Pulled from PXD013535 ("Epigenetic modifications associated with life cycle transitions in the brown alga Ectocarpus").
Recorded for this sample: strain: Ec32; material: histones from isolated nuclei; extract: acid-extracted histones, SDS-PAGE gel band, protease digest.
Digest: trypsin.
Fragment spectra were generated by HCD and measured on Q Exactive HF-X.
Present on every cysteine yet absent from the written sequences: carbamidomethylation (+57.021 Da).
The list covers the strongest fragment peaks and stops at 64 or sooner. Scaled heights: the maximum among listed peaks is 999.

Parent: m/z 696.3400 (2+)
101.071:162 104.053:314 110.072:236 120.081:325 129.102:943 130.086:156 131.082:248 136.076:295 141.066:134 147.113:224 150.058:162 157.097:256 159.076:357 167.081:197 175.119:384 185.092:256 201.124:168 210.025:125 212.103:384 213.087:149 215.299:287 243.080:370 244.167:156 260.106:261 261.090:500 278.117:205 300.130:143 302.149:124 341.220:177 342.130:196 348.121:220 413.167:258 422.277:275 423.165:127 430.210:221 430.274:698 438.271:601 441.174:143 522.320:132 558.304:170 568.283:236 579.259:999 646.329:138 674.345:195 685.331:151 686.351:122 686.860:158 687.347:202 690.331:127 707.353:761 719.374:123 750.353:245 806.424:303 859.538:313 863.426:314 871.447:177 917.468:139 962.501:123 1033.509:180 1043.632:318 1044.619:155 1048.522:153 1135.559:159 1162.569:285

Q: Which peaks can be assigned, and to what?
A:
y1 +M	150.058
y2 +Q	278.117
y5 +PGF	579.259
y6 +K	707.353
y7 +V	806.424
y9 +NQ	1048.522
y11 +GG	1162.569
b2 +AS	159.076
b8	685.331
y2-H2O	260.106
y2-NH3	261.090
y6-NH3	690.331
b2-H2O	141.066
b3-H2O	212.103
b6-NH3	441.174
a2	131.082
int GNQ	300.130
int PGF	302.149
int PGFQ	430.210
immonium Q	101.071
immonium M	104.053
immonium F	120.081

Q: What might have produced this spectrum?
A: ASAGGNQVKPGFQM
Assignment confidence: high
Not ruled out: -

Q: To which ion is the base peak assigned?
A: m/z 579.259 is identified as y5, representing the last 5 residues (PGFQM), charge 1+.